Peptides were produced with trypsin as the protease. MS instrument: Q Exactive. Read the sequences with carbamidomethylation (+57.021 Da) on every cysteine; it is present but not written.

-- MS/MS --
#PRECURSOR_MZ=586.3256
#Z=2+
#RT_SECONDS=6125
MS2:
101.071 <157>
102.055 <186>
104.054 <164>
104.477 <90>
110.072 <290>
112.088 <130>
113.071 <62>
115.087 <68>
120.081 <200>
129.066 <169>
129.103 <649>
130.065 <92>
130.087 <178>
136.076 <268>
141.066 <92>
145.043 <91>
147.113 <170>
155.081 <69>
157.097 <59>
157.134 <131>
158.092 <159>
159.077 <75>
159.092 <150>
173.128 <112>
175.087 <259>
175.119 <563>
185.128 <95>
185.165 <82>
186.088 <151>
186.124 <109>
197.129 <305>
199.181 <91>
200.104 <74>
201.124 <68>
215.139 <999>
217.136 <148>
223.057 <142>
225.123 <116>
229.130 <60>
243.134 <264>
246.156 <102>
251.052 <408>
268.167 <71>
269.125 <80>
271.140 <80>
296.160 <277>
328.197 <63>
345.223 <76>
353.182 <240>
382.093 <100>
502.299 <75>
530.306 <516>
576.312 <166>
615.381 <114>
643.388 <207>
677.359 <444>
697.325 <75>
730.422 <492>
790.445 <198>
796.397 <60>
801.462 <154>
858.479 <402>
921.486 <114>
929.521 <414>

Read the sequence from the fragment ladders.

For precursor m/z 586.3256 and charge 2+: neutral mass 1170.637 Da.

y ions in order from the C-terminus, measured from water plus a proton (19.018):
y1 175.119: +156.101 = R
y2 246.156: +71.037 = A
y3 345.223: +99.067 = V
y5 530.306: +185.083 = a gap that could be A + N, or G + Q
y6 643.388: +113.082 = L/I
y7 730.422: +87.034 = S
y8 801.462: +71.040 = A
y9 858.479: +57.017 = G
y10 929.521: +71.042 = A
The gap from the last y ion to the whole peptide (MH+) is 242.12, which corresponds to a gap that could be E + L/I, or K + N

These steps get as far as [gap 242.12]AGASL[gap 185.083]VAR, leaving the gaps open. L stands for leucine or isoleucine, which have the same mass.

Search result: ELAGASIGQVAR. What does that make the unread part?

242.12: EL, 242.127 by calculation
185.083: GQ, 185.080 by calculation
Calculated mass 1170.636 Da; observed 1170.637 Da.

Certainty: 99%
Fragment assignments:
- imm(Q), 101.071
- a1, 102.055
- imm(R-NH3), 112.088
- internal AG, 129.066
- internal AS-H2O, 141.066
- internal LA-CO, 157.134
- y1-NH3, 158.092
- internal AS, 159.077
- internal SI-CO, 173.128
- y1, 175.119
- internal LA, 185.128
- internal GQ, 186.088
- internal AGA, 200.104
- internal SI, 201.124
- a2, 215.139
- b2-H2O, 225.123
- y2-NH3, 229.130
- b2, 243.134
- y2, 246.156
- b3-H2O, 296.160
- y3-NH3, 328.197
- y3, 345.223
- b4-H2O, 353.182
- y5, 530.306
- y6, 643.388
- y7, 730.422
- y8, 801.462
- y9, 858.479
- y10, 929.521